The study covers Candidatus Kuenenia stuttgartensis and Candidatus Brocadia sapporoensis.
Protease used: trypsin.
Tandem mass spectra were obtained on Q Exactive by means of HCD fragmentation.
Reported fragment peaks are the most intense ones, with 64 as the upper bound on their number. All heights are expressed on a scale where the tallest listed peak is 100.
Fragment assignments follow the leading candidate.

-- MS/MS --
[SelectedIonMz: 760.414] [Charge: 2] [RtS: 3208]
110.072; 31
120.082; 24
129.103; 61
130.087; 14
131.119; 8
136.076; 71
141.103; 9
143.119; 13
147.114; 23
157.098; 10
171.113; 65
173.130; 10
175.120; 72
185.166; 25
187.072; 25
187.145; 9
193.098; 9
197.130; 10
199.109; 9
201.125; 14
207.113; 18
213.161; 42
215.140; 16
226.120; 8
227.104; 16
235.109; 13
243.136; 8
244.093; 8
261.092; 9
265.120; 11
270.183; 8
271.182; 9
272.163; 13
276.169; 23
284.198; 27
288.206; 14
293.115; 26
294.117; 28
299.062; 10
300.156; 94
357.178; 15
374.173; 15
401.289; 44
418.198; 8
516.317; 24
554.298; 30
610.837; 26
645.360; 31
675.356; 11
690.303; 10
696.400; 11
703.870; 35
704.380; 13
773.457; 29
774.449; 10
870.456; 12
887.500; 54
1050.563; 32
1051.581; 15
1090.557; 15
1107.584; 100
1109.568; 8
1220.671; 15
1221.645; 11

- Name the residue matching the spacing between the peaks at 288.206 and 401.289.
  The observed gap, 113.083, agrees with the residue mass of leucine or isoleucine (L/I), 113.084.

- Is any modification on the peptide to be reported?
  Nope.

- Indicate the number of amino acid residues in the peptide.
  13 residues long.

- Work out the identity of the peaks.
  y1+ +R 175.120; y2+ +I 288.206; y3+ +I 401.289; y4+ +D 516.317; y5+ +E 645.360; y6+ +K 773.457; y7+ +N 887.500; y8+ +Y 1050.563; y9+ +G 1107.584; y9++ 554.298; y10+ +L 1220.671; y10++ 610.837; y11++ +E 675.356; y12++ +G 703.870; b2+ +LG 171.113; b3+ +E 300.156; y9-NH3+ 1090.557; a2+ 143.119; a3+ 272.163; internal GE 187.072; internal EL-CO 215.140; internal EL 243.136; internal GELG 357.178; imm Y 136.076

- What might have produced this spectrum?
  LGELGYNKEDIIR [very high, 99%]

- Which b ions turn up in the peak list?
  b2 and b3.